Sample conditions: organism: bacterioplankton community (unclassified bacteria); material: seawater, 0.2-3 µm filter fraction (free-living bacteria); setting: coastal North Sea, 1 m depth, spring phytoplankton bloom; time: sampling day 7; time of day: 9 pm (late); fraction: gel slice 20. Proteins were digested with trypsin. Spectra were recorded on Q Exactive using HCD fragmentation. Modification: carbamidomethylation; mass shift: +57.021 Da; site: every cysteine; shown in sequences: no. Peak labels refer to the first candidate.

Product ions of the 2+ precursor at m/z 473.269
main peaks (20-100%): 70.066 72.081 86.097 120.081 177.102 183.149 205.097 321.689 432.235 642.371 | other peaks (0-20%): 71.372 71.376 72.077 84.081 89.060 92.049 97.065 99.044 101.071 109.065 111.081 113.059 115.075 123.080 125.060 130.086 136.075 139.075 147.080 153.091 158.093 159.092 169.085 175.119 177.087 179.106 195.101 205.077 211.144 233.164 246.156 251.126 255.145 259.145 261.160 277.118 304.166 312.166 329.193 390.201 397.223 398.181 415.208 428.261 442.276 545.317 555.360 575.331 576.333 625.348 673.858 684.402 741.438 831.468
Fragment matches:
175.119 y1
246.156 y2
432.235 y3
545.317 y4
642.371 y5
321.689 y5++
741.438 y6
205.097 b2
304.166 b3
158.093 y1-NH3
415.208 y3-NH3
625.348 y5-NH3
177.102 a2
183.149 int(PI-CO)
211.144 int(PI)
397.223 int(PIW)
70.066 immonium P
72.081 immonium V
86.097 immonium L/I
120.081 immonium F
159.092 immonium W
Sequence: GFVPIWAR
How sure: 0.99
Not ruled out: nothing close
Molecular formula: C47H68N12O9
Theoretical neutral mass: 944.5232 Da
Share of listed intensity explained: 74%
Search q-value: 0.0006